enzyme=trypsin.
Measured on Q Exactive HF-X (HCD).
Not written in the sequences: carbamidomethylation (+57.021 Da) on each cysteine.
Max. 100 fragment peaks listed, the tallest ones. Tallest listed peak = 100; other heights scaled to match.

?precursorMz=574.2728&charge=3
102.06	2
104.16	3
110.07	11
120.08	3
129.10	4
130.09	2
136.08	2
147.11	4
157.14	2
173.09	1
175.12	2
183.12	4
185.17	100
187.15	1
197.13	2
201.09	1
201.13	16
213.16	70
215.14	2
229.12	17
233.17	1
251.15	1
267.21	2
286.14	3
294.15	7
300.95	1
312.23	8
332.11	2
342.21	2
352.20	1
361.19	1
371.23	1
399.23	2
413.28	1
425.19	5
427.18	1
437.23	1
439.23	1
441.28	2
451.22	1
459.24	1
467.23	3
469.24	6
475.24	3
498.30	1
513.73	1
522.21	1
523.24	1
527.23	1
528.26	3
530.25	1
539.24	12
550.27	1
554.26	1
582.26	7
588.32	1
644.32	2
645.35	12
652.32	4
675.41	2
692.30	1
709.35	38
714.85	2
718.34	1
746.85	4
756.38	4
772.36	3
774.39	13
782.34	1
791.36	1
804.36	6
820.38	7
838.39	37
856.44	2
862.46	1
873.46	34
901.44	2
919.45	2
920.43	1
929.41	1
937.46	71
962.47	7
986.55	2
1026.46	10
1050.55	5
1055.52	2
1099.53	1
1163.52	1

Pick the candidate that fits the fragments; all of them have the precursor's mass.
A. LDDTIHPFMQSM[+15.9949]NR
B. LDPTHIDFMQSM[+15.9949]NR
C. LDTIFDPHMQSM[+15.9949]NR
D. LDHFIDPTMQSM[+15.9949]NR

Option: A; peptide: LDDTIHPFMQSM[+15.9949]NR. Count the b and y ions that match: 11 for A, 7 for B, 6 for C and 6 for D.

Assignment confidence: 0.85
Other possibilities: LDDTIHPFM[+15.9949]QSMNR 0.10
Fragment assignments (top candidate): b2 = 229.12 | a2 = 201.13 | b7-H2O = 774.39 | imm. H = 110.07 | y8 = 1026.46 | y8-CH4SO = 962.47 | y9++ = 582.26 | y13++ = 804.36 | y12++ = 746.85 | imm. F = 120.08 | y13-CH4SO++ = 772.36 | y12-CH4SO++ = 714.85 | y1 = 175.12 | b4-H2O = 427.18 | y8++ = 513.73 | y6 = 782.34 | y9 = 1163.52 | y9-CH4SO = 1099.53 | y4 = 523.24 | y7 = 929.41 | y4-CH4SO = 459.24 | y6-CH4SO = 718.34